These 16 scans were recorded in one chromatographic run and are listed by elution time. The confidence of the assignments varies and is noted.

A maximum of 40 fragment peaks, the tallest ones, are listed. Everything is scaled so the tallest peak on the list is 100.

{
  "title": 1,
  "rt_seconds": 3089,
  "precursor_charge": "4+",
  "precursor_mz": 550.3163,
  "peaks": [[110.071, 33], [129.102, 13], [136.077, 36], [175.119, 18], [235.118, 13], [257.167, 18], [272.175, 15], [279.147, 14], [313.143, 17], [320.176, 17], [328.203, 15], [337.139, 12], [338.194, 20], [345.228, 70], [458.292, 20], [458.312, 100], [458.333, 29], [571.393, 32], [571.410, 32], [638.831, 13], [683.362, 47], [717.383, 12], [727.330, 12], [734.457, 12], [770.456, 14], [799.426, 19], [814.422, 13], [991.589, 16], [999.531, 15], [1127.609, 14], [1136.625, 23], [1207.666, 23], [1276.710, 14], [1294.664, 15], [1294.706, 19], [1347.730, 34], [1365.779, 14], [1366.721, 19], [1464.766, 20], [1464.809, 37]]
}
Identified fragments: 175.12 y1 +R, 345.23 y3 +AV, 458.31 y4 +I, 571.39 y5 +L, 734.46 y6 +Y, 991.59 y9 +SAV, 999.53 b9, 1294.66 b12 +HAS, 683.36 b13^2 +A, 1464.77 b14 +V, 814.42 b15^2 +Y, 328.20 y3-NH3, 320.18 b3-H2O, 638.83 b12-H2O^2, 235.12 int(HP), 110.07 H immonium, 136.08 Y immonium
Best match: LSHPHVVTQHASAVYLIAVR (highly likely)
Modifications: none
Organism: Chlamydomonas reinhardtii
Residues the ladder does not order: L1-Q9, H10-A11, A18-V19

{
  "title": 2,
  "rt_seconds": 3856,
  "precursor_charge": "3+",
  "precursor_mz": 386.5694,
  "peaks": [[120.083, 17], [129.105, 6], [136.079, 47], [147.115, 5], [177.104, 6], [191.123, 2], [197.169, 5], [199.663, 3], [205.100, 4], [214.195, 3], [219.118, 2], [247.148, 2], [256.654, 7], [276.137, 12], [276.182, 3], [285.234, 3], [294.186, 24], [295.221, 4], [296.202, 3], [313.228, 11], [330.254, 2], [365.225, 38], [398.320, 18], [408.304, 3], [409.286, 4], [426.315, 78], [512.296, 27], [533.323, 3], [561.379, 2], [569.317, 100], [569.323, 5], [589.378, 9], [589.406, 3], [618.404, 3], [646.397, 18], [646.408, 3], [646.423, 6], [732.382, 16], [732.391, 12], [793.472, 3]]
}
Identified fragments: 147.12 y1 +K, 294.19 y2 +F, 365.23 y3 +A, 512.30 y4 +F, 256.65 y4^2, 569.32 y5 +G, 732.38 y6 +Y, 313.23 b3 +KIA, 426.32 b4 +I, 589.38 b5 +Y, 646.40 b6 +G, 793.47 b7 +F, 129.11 y1-H2O, 295.22 b3-H2O, 296.20 b3-NH3, 408.30 b4-H2O, 409.29 b4-NH3, 214.20 a2, 285.23 a3, 398.32 a4, 618.40 a6, 177.10 int(GF-CO), 191.12 int(FA-CO), 205.10 int(GF), 219.12 int(FA), 276.14 int(GFA), 120.08 F immonium, 136.08 Y immonium
Best match: KIAIYGFAFK (almost certain)
Modifications: none
Organism: Chlamydomonas reinhardtii
Residues the ladder does not order: K1-A3

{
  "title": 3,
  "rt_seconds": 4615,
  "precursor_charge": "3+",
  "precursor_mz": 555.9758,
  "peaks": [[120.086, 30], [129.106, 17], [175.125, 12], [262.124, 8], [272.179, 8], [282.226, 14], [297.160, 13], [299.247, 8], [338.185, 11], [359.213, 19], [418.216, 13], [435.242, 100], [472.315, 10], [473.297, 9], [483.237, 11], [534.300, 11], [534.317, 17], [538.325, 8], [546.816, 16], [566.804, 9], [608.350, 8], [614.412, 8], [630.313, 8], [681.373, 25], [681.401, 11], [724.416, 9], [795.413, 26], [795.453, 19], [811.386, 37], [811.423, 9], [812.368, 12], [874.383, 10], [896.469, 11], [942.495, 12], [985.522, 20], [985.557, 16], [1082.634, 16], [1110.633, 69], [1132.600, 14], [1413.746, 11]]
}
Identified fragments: 338.19 y2 +YR, 435.24 y3 +P, 534.30 y4 +V, 681.37 y5 +F, 795.41 y6 +N, 942.50 y7 +F, 538.33 b5, 724.42 b6 +W, 985.52 b8 +FN, 1132.60 b9 +F, 566.80 b9^2, 418.22 y3-NH3, 483.24 int(PQAW)
Best match: KLPQAWFNFVPYR (almost certain)
Modifications: none
Organism: Chlamydomonas reinhardtii
Residues the ladder does not order: K1-A5, Y12-R13

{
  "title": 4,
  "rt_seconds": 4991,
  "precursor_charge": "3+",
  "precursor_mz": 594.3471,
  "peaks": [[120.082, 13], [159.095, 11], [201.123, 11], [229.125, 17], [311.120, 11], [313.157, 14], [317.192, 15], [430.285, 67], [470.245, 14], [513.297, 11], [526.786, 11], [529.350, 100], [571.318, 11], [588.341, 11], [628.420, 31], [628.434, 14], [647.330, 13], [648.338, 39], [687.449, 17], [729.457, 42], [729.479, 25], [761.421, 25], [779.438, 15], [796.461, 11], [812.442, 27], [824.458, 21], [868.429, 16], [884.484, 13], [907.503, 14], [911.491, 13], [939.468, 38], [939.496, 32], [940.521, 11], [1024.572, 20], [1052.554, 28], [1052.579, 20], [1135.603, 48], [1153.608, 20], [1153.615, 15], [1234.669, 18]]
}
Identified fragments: 317.19 y3 +AAR, 430.29 y4 +L, 529.35 y5 +V, 628.42 y6 +V, 729.46 y7 +T, 868.43 b7, 939.47 b8 +A, 470.25 b8^2, 1052.55 b9 +L, 526.79 b9^2, 1153.61 b10 +T, 1135.60 b10-H2O, 1234.67 b11-H2O, 201.12 a2, 588.34 precursor-H2O^3, 159.10 W immonium
Best match: LDWRPEAALTVVLAAR (highly likely)
Modifications: none
Organism: Chlamydomonas reinhardtii
Residues the ladder does not order: L1-A7, A14-R16

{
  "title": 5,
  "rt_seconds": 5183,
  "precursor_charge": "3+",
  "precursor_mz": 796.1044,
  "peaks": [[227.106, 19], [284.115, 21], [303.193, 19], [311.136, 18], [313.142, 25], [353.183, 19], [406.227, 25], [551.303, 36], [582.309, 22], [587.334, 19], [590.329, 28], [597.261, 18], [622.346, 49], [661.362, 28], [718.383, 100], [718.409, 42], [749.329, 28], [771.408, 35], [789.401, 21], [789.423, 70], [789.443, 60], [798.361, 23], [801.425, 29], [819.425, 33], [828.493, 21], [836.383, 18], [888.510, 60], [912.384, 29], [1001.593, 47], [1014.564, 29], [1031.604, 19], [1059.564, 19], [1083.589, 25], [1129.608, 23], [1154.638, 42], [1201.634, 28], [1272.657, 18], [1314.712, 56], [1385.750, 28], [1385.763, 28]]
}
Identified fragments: 590.33 y6, 661.36 y7 +A, 718.38 y8 +G, 789.42 y9 +A, 888.51 y10 +V, 1001.59 y11 +L, 801.43 b7, 1014.56 b10 +AAA, 551.30 b11^2 +S, 622.35 b13^2 +AA, 1314.71 b14 +A, 1385.75 b15 +A, 771.41 y9-H2O, 1083.59 b11-H2O, 1154.64 b12-H2O
Best match: LPVWAPHAAASAAAALVAGAALGSSR (highly likely)
Modifications: none
Organism: Chlamydomonas reinhardtii
Residues the ladder does not order: L1-H7, A21-R26

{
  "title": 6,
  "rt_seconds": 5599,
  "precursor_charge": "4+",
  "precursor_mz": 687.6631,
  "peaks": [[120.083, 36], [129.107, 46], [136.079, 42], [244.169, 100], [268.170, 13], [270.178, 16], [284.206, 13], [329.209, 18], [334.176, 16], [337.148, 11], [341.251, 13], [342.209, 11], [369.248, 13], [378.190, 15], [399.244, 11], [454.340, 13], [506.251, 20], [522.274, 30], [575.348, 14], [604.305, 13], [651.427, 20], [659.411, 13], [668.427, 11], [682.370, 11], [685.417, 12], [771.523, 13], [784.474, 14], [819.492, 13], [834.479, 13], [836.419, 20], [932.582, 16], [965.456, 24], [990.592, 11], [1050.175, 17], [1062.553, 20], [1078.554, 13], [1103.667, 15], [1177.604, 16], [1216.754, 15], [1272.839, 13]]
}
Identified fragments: 244.17 y2 +PK, 836.42 y8, 965.46 y9 +E, 1078.55 y10 +I, 1177.60 y11 +V, 270.18 b3 +LGV, 990.59 b9, 1103.67 b10 +L, 1216.75 b11 +L, 604.31 y5-NH3, 334.18 int(YGL), 454.34 int(ILKV), 120.08 F immonium, 136.08 Y immonium
Best match: LGVKPFKYGLLILKVIESGAVYDPK (highly likely)
Modifications: none
Organism: Chlamydomonas reinhardtii
Residues the ladder does not order: L1-V3, K4-G9, I12-K14, S18-D23, P24-K25

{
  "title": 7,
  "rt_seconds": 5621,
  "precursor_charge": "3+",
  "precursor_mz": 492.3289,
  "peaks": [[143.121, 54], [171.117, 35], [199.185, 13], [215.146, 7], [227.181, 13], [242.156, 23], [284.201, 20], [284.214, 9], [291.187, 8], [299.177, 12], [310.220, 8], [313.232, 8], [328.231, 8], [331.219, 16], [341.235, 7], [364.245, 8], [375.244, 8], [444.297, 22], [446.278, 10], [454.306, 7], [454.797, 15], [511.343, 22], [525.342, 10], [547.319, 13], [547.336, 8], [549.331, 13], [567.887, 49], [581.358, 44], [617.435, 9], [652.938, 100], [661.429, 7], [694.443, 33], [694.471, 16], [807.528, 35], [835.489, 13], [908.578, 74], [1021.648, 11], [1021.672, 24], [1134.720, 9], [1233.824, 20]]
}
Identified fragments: 444.30 y4, 581.36 y5 +H, 694.44 y6 +L, 807.53 y7 +L, 908.58 y8 +T, 454.80 y8^2, 1233.82 y11 +VLL, 171.12 b2 +AV, 242.16 b3 +A, 454.31 b5 +VL, 446.28 y8-NH3^2, 143.12 a2, 284.20 int(AVL)
Best match: AVAVLLTLLHLGVR (almost certain)
Modifications: none
Residues the ladder does not order: A1-V2, V4-L5, L11-R14

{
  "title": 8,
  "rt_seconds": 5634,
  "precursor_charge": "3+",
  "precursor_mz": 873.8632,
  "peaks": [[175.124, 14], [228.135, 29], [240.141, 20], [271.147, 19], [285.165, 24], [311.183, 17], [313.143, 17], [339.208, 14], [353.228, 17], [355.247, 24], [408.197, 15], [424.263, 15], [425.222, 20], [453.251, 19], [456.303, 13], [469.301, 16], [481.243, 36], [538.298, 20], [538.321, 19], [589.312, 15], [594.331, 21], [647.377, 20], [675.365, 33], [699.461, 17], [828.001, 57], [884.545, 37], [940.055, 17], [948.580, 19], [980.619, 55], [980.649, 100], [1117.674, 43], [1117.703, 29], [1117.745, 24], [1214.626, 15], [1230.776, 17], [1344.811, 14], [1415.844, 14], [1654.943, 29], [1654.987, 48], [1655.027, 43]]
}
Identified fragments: 699.46 y6, 980.62 y9 +PAI, 1117.67 y10 +H, 1230.78 y11 +I, 1344.81 y12 +N, 1415.84 y13 +A, 1654.99 y16 +PAA, 828.00 y16^2, 884.55 y17^2 +L, 948.58 y18^2 +Q, 228.14 b2 +IN, 940.06 y18-NH3^2, 481.24 b5-NH3, 594.33 b6-NH3, 538.30 int(PAAANI)
Best match: INVGNLLQLPAAANIHPAILQLGLR (highly likely)
Modifications: none
Organism: Chlamydomonas reinhardtii
Residues the ladder does not order: I1-N2, V3-L7, P10-A12, P17-I19, L20-R25

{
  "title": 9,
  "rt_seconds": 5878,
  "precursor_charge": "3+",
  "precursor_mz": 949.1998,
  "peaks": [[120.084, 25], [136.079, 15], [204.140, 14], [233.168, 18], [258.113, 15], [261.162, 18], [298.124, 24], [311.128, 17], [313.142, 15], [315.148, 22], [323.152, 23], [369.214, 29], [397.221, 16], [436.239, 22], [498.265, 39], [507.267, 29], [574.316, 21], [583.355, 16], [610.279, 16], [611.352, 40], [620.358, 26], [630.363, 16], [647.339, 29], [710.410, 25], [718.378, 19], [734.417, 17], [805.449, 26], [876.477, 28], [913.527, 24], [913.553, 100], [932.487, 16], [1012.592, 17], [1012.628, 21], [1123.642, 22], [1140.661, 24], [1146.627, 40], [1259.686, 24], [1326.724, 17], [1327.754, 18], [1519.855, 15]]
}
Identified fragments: 913.53 y9, 1012.59 y10 +V, 1140.66 y11 +Q, 1326.72 y12 +W, 323.15 b3 +NAH, 507.27 b5 +IA, 620.36 b6 +L, 876.48 b9 +NAA, 1259.69 b13, 1519.86 b15 +FL, 1123.64 y11-NH3, 369.21 int(PTGL)
Best match: NAHIALNAANVGLFLWQVPTGLEIVGK (highly likely)
Modifications: none
Organism: Chlamydomonas reinhardtii
Residues the ladder does not order: N1-H3, I4-A5, N7-A9, N10-L13, F14-L15, P19-K27

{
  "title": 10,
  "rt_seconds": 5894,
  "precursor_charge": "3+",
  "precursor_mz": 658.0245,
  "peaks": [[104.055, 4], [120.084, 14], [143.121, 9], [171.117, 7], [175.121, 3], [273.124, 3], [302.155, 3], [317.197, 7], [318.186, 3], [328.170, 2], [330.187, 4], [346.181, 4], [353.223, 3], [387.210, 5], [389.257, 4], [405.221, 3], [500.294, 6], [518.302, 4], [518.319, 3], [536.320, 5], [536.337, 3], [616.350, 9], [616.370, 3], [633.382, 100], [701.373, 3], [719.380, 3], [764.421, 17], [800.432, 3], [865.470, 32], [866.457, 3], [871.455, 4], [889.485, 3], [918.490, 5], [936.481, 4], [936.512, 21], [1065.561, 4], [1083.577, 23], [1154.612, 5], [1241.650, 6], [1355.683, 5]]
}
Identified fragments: 175.12 y1 +R, 389.26 y3 +TL, 536.32 y4 +F, 633.38 y5 +P, 317.20 y5^2, 764.42 y6 +M, 865.47 y7 +T, 936.51 y8 +A, 1083.58 y9 +F, 1154.61 y10 +A, 1241.65 y11 +S, 1355.68 y12 +N, 171.12 b2 +AV, 318.19 b3 +F, 405.22 b4 +S, 518.30 b5 +L, 889.49 b9, 518.32 y4-H2O, 616.35 y5-NH3, 918.49 y8-H2O, 1065.56 y9-H2O, 719.38 y13-NH3^2, 387.21 b4-H2O, 500.29 b5-H2O, 800.43 b8-H2O, 143.12 a2, 273.12 int(NSA), 328.17 int(PFT-H2O), 346.18 int(PFT), 104.06 M immonium, 120.08 F immonium
Best match: AVFSLVNSAFATMPFTLR (almost certain)
Modifications: none
Organism: Chlamydomonas reinhardtii
Residues the ladder does not order: A1-V2, T16-L17

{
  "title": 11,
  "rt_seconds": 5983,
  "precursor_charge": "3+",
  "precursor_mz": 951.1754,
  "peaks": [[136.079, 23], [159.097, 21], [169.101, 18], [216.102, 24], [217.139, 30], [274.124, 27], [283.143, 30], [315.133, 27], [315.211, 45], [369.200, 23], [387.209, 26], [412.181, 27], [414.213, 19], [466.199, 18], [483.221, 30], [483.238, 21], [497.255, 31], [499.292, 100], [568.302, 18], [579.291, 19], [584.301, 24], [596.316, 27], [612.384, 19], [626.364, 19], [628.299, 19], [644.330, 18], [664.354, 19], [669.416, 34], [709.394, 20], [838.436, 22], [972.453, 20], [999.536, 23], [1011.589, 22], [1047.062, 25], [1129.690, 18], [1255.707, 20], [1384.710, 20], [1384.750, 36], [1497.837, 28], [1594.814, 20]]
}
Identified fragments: 315.21 y3 +PAK, 499.29 y5 +PS, 612.38 y6 +L, 1011.59 y9 +VYH, 1255.71 y11 +MI, 1384.71 y12 +E, 1497.84 y13 +L, 1047.06 y19^2, 628.30 b5-H2O, 838.44 b7-H2O, 217.14 a2, 283.14 int(PAN), 315.13 int(ANE), 387.21 int(SWL), 483.22 int(PANEA), 136.08 Y immonium
Best match: IMQSWLPANEALLEMIVYHLPSPAK (about even)

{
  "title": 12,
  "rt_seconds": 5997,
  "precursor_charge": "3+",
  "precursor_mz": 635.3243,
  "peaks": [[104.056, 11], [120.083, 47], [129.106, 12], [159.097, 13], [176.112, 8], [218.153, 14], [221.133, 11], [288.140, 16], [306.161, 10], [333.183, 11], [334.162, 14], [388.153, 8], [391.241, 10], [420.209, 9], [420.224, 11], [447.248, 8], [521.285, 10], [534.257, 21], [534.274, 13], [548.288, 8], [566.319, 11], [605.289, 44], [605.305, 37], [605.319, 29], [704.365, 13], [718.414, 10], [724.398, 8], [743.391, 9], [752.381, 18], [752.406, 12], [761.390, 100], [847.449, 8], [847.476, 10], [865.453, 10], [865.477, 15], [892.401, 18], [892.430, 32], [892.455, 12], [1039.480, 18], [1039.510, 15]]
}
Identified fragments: 218.15 y2 +AK, 333.18 y3 +D, 420.21 y4 +S, 534.26 y5 +N, 605.29 y6 +A, 704.37 y7 +V, 761.39 y8 +G, 892.43 y9 +M, 1039.48 y10 +F, 752.38 b6, 865.45 b7 +L, 288.14 b3-H2O, 548.29 b5-H2O, 847.45 b7-H2O, 221.13 a2, 388.15 int(ANSD), 104.06 M immonium, 120.08 F immonium
Best match: FTGLFWLFMGVANSDAK (almost certain)
Modifications: none
Residues the ladder does not order: F1-W6, A16-K17

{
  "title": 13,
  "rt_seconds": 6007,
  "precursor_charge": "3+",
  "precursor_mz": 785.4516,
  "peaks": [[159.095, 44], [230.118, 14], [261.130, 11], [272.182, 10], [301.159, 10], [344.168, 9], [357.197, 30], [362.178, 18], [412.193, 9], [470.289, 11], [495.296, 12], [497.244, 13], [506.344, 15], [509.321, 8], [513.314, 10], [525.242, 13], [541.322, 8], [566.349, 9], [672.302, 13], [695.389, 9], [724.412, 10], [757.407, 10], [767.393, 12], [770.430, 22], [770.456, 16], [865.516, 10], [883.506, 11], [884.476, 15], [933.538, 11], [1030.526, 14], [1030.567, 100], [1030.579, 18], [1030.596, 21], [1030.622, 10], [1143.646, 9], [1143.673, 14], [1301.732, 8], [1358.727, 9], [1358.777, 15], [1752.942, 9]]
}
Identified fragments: 506.34 y4, 770.46 y6 +TY, 933.54 y7 +Y, 1030.57 y8 +P, 1143.65 y9 +L, 1301.73 y11 +SA, 1358.73 y12 +G, 357.20 b3 +GLW, 470.29 b4 +L, 541.32 b5 +A, 770.43 b8 +SAA, 883.51 b9 +L, 865.52 b9-H2O, 230.12 int(ASA), 362.18 int(PYT), 412.19 int(TYF), 525.24 int(PYTY), 159.10 W immonium
Best match: GLWLASAALLGSALPYTYFLVK (highly likely)
Modifications: none
Organism: Chlamydomonas reinhardtii
Residues the ladder does not order: G1-W3, S6-A8, S12-A13, T17-Y18, F19-K22

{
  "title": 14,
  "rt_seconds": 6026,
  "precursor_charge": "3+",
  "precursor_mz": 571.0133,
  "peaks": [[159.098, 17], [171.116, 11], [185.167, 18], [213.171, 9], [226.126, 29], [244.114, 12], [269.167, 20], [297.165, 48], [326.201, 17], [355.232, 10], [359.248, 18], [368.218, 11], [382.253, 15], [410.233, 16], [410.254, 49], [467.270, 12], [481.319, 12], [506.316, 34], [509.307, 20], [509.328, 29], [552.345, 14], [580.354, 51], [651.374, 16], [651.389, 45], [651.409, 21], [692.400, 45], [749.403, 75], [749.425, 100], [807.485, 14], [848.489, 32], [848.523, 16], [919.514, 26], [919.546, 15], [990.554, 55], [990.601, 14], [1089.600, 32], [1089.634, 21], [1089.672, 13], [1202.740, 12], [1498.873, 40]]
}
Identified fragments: 359.25 y3 +IAR, 506.32 y4 +F, 692.40 y5 +W, 749.40 y6 +G, 848.49 y7 +V, 919.51 y8 +A, 990.55 y9 +A, 1089.63 y10 +V, 1202.74 y11 +I, 1498.87 y15, 509.31 b6, 185.17 a2, 481.32 a6
Best match: LVPGAAIVAAVGWFIAR (almost certain)
Modifications: none
Organism: Chlamydomonas reinhardtii
Residues the ladder does not order: L1-V2, P3-A6, I15-R17

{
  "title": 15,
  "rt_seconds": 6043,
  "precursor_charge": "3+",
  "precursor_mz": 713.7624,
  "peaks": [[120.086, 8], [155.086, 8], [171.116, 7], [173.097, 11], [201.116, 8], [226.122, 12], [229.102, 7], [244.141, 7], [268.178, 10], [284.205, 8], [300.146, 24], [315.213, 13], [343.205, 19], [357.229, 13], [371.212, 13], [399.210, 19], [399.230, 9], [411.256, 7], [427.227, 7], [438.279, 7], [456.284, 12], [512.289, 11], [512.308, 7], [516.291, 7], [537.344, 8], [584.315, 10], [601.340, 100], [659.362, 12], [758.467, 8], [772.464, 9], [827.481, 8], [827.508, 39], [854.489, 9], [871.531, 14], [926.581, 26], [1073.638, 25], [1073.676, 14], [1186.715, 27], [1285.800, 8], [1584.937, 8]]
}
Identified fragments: 601.34 y5, 827.51 y7 +LL, 926.58 y8 +V, 1073.64 y9 +F, 1186.72 y10 +L, 1285.80 y11 +V, 1584.94 y14 +PMA, 173.10 b2 +AT, 343.21 b4 +AV, 456.28 b5 +L, 854.49 b9, 584.32 y5-NH3, 155.09 b2-H2O, 226.12 b3-H2O, 438.28 b5-H2O, 537.34 b6-H2O, 171.12 int(AV), 229.10 int(PM), 399.21 int(VPMA), 659.36 int(PMAVLF)
Best match: ATAVLVPMAVLFVLLPTLDR (highly likely)
Modifications: none
Organism: Chlamydomonas reinhardtii
Residues the ladder does not order: A1-T2, A3-V4, P7-A9, P16-R20

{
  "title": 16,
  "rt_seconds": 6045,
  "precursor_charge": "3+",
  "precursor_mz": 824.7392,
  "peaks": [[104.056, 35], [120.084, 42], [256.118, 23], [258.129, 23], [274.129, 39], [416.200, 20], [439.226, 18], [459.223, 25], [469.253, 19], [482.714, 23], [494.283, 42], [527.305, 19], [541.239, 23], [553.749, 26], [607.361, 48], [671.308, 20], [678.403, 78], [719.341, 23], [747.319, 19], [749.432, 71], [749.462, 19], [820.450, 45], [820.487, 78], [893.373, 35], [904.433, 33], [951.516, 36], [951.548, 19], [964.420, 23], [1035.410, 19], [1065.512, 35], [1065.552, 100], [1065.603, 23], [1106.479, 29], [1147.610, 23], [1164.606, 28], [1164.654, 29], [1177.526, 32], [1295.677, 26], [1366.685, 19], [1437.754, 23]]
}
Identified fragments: 494.28 y4, 607.36 y5 +L, 678.40 y6 +A, 749.43 y7 +A, 820.49 y8 +A, 951.52 y9 +M, 1065.55 y10 +N, 1164.61 y11 +V, 1295.68 y12 +M, 1366.69 y13 +A, 1437.75 y14 +A, 274.13 b3 +AAM, 893.37 b9, 964.42 b10 +A, 1106.48 b12 +AA, 1177.53 b13 +A, 1147.61 y11-NH3, 256.12 b3-H2O, 416.20 int(AMVN), 104.06 M immonium, 120.08 F immonium
Best match: AAMATGMMQAAAAMVNMAAALFATR (highly likely)
Modifications: none
Organism: Chlamydomonas reinhardtii
Residues the ladder does not order: A1-M3, A4-Q9, F22-R25

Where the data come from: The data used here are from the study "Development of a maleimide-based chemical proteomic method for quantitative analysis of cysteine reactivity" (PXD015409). The analysed material came from Chlamydomonas reinhardtii. The study develops a chemical proteomic method that uses the thiol-specific probe N-propargylmaleimide to label reactive cysteines and quantify site-specific cysteine reactivity. The material is wild-type Chlamydomonas reinhardtii cells grown to mid-log phase. Sample details: strain: CC-2895 6145c mt-; genotype: wild type; material: cells; medium: Tris-acetate-phosphate (TAP); time: mid-log phase; treatment: N-propargylmaleimide labelling. The protease used was trypsin. Measurements were performed with TripleTOF 5600 as the instrument.